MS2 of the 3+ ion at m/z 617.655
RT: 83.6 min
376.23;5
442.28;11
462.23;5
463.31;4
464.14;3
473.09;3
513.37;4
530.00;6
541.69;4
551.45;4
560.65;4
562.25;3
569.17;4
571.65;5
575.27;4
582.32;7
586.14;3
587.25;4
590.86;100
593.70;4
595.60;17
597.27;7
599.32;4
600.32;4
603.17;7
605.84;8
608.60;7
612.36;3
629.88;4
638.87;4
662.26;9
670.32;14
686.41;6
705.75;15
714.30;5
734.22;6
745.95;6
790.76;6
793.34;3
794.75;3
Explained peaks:
462.23  y4
575.27  y5
662.26  y6
793.34  y7
714.30  b5
595.60  b9^2+
Peptide: (+229.16)-INGTVTENMSLTDAR
Reliability: fairly high, 90%
Modified residues: a TMT 6/10/11-plex tag on the N-terminus
Chemical formula: C73[13C]4H132N21[15N]O28S
Cleavages seen: 5 of 14
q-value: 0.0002
Protein: Tight junction protein 2 (TJP2, Q9UDY2)
Position in protein: 353-367
Neutral mass: 1849.943 Da
Residues the ladder does not order: I1-V5, T6-N8, T12-R15

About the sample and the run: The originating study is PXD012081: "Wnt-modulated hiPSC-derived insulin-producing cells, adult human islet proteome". Origin (species): Homo sapiens. Recorded for this sample: run type: fraction series; material: hiPSC-derived pancreatic endocrine cells and adult pancreatic islets (mixed in TMT pool); extract: basic pH reversed-phase peptide fraction. Proteolysis was carried out with trypsin. Setup: Orbitrap Fusion, CID. Expect fragment mass errors of up to 0.5 m/z.